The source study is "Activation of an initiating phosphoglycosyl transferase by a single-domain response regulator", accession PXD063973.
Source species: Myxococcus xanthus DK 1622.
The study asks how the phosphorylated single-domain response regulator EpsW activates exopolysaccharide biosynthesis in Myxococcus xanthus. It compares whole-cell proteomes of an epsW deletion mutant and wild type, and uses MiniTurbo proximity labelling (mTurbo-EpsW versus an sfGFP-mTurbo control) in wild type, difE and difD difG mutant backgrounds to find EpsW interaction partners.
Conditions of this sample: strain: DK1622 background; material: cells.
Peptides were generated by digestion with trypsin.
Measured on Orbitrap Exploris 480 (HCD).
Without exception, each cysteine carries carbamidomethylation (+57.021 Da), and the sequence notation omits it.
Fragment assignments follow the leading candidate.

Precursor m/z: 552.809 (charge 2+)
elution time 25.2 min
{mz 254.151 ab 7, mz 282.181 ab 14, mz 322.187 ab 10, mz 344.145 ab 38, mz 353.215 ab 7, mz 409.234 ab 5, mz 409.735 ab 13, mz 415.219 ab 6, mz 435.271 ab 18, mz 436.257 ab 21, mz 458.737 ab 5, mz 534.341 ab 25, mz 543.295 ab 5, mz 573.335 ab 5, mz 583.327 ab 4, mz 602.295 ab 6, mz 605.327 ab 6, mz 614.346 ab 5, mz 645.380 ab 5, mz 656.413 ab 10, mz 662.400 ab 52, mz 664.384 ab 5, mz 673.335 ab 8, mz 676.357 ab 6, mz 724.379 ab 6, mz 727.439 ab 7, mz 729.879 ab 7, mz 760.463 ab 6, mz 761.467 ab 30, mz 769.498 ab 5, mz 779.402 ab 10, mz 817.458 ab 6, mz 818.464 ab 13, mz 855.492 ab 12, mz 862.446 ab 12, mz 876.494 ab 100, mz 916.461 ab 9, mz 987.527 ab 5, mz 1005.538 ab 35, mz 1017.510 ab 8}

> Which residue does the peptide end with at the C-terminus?
R, that is, arginine.

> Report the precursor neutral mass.
The calculation (m/z − 1.00728) × 2 returns 1103.603 Da.

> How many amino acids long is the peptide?
Length: 9 residues.

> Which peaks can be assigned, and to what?
322.19 y2, 344.15 b3, 435.27 y3, 534.34 y4, 662.40 y5, 761.47 y6, 876.49 y7, 987.53 y8-H2O, 1005.54 y8

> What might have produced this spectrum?
VEDVQVIFR - 0.99

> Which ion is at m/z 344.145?
m/z 344.145 = b3; the first 3 residues (VED), charge 1+.

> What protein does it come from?
Lipoprotein (MXAN_2188, Q1DAB2), residues 261 to 269.

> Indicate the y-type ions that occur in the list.
y2, y3, y4, y5, y6, y7 and y8.

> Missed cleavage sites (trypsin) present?
No site was missed.